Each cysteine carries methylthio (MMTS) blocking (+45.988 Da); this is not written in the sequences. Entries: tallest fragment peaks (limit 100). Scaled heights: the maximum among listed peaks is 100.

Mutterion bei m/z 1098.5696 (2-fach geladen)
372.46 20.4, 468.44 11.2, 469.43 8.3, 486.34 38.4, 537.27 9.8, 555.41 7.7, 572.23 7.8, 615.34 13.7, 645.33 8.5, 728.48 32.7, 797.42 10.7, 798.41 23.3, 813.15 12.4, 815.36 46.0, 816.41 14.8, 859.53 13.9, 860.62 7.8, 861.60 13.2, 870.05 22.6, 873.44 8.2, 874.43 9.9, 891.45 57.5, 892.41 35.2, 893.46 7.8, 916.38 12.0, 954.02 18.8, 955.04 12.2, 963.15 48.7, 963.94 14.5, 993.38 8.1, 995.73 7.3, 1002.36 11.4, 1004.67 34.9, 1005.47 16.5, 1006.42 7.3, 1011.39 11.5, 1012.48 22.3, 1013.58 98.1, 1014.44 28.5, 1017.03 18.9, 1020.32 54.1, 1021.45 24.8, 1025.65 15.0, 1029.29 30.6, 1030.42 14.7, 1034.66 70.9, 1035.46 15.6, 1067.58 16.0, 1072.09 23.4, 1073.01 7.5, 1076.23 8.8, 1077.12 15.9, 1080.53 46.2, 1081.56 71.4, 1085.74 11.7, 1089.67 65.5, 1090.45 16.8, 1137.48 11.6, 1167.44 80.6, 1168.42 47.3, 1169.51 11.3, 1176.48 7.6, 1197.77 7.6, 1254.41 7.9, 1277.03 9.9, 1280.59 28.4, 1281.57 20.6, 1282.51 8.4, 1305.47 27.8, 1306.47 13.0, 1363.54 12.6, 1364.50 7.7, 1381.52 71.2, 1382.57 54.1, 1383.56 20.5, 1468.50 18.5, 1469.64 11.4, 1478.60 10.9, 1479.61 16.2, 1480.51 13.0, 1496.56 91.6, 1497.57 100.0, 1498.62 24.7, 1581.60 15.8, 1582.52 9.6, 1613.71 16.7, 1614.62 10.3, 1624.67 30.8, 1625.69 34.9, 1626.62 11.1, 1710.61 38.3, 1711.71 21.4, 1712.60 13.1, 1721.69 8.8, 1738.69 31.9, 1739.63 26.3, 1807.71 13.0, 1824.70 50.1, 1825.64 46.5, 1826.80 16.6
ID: GITWNKDTLFEYLENPKK
Assignment confidence: firm, 99%
Other contenders: none found
Modifications: none
Chemical formula: C102H154N24O30
Precursor mass error: -0.7 ppm
Explained intensity: 62%
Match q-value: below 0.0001
Protein match: Cytochrome c domain-containing protein (BEMITA_LOCUS5035, A0A9P0EZR9)
Protein positions: 61-78
Species: Bemisia tabaci
Measured neutral mass: 2195.125 Da
Stretches of unproven order: G1-I2, P16-K18
Peaks accounted for: 572.23 b5; 815.36 b7; 816.41 b7 13C; 870.05 y14^2+; 891.45 y7; 892.41 y7 13C; 916.38 b8; 963.15 y15^2+; 1002.36 y8-H2O; 1011.39 b9-H2O; 1013.58 y16^2+; 1020.32 y8; 1021.45 y8 13C; 1029.29 b9; 1030.42 b9 13C; 1089.67 precursor-H2O^2+; 1167.44 y9; 1168.42 y9 13C; 1176.48 b10; 1280.59 y10; 1281.57 y10 13C; 1305.47 b11; 1306.47 b11 13C; 1363.54 y11-H2O; 1381.52 y11; 1382.57 y11 13C; 1468.50 b12; 1469.64 b12 13C; 1478.60 y12-H2O; 1479.61 y12-NH3; 1480.51 y12-NH3 13C; 1496.56 y12; 1497.57 y12 13C; 1581.60 b13; 1582.52 b13 13C; 1624.67 y13; 1625.69 y13 13C; 1710.61 b14; 1711.71 b14 13C; 1721.69 y14-NH3; 1738.69 y14; 1739.63 y14 13C; 1807.71 b15-NH3; 1824.70 b15; 1825.64 b15 13C

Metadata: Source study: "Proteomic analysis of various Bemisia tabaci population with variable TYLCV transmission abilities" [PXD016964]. Origin (species): Bemisia tabaci. The sample: material: whole adult insects; medium: cotton seedlings. The proteins were cleaved with trypsin. Source instrument: LTQ Orbitrap Velos. Fragment tolerance: 0.5 m/z.